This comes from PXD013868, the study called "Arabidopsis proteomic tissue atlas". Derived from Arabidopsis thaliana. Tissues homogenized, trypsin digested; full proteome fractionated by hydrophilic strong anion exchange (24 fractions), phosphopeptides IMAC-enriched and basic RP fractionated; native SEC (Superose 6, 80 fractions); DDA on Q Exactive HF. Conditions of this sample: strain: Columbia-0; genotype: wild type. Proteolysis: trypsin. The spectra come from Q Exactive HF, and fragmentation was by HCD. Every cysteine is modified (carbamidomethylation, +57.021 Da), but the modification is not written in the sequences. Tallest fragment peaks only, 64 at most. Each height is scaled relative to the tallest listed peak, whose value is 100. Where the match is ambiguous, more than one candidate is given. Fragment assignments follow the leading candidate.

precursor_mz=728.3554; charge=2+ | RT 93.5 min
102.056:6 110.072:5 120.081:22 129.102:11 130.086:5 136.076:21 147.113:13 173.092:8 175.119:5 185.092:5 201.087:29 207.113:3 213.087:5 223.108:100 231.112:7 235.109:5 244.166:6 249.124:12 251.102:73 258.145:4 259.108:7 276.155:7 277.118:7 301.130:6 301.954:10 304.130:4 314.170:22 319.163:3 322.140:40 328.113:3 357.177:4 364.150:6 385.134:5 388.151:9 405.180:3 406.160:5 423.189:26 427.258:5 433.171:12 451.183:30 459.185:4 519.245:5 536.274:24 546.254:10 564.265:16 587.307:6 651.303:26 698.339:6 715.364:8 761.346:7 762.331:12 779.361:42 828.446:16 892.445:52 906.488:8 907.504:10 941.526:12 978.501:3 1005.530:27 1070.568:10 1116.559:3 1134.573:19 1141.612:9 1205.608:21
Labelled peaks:
147.113 → y1 +K
276.155 → y2 +E
423.189 → y3 +M[+15.9949]
536.274 → y4 +L
651.303 → y5 +D
779.361 → y6 +Q
892.445 → y7 +L
1005.530 → y8 +L
1134.573 → y9 +E
1205.608 → y10 +A
251.102 → b2 +SY
322.140 → b3 +A
451.183 → b4 +E
564.265 → b5 +L
129.102 → y1-H2O
130.086 → y1-NH3
258.145 → y2-H2O
405.180 → y3-H2O
406.160 → y3-NH3
519.245 → y4-NH3
587.307 → y5-CH4SO
715.364 → y6-CH4SO
761.346 → y6-H2O
762.331 → y6-NH3
828.446 → y7-CH4SO
941.526 → y8-CH4SO
1070.568 → y9-CH4SO
1116.559 → y9-H2O
1141.612 → y10-CH4SO
304.130 → b3-H2O
433.171 → b4-H2O
546.254 → b5-H2O
223.108 → a2
173.092 → int. AE-CO
201.087 → int. AE
207.113 → int. YA-CO
235.109 → int. YA
314.170 → int. AEL
357.177 → int. LQD
364.150 → int. YAE
427.258 → int. AELL
102.056 → immonium E
136.076 → immonium Y
First choice: SYAELLQDLM[+15.9949]EK
Assignment confidence: firm, 99%
Molecular formula: C63H102N14O23S | Mass error: -0.0 ppm | Matched intensity: 84% | Backbone bonds with an ion: 10 of 11 | Order not shown by the fragments: S1-Y2